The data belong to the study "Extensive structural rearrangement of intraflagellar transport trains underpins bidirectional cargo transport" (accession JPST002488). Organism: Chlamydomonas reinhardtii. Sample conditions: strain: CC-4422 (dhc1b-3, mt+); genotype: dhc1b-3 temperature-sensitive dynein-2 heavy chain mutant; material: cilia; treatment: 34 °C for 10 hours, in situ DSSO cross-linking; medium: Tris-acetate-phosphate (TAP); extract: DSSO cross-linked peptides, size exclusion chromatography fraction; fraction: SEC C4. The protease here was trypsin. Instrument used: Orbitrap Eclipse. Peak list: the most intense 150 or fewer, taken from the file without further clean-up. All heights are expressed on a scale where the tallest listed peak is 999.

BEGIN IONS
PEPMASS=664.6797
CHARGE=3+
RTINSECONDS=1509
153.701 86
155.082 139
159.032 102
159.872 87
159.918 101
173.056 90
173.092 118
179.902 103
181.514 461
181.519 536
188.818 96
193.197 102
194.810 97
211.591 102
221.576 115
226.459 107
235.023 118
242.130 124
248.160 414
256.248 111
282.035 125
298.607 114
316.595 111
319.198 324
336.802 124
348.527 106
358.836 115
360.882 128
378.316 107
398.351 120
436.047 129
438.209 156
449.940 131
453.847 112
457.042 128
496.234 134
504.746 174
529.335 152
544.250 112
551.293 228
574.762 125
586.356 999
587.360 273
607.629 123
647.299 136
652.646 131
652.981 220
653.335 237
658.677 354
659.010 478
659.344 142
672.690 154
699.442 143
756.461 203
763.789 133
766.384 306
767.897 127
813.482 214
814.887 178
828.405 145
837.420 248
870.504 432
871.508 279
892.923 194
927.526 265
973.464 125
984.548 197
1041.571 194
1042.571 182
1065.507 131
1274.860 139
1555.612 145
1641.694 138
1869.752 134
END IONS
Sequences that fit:
  SAAHALGTGANGGGGGGLGPIATK (99%)
Modifications: none | Formula: C83H138N28O29 | Precursor error: -0.6 ppm | Share of listed intensity explained: 51% | Bonds covered: 15 of 23 | Protein: Uncharacterized protein (CHLRE_07g325751v5, A0A2K3DJH0) | Taxon: Chlamydomonas reinhardtii | Measured neutral mass: 1991.017 Da | Order taken from the database: S1-A5, G7-G9, P20-I21, T23-K24
Matched peaks: 155.082 is int GP, 173.092 is int AT, 248.160 is y2, 319.198 is y3, 438.209 is b5, 496.234 is b12-NH3 2+, 504.746 is b12 2+, 529.335 is y5, 551.293 is b6, 586.356 is y6, 587.360 is y6 isotope, 647.299 is b17 2+, 658.677 is precursor-H2O 3+, 659.010 is precursor-NH3 3+, 659.344 is precursor-NH3 3+ isotope, 699.442 is y7, 756.461 is y8, 766.384 is b9, 813.482 is y9, 837.420 is b10, 870.504 is y10, 871.508 is y10 isotope, 927.526 is y11, 984.548 is y12, 1041.571 is y13, 1042.571 is y13 isotope, 1065.507 is b13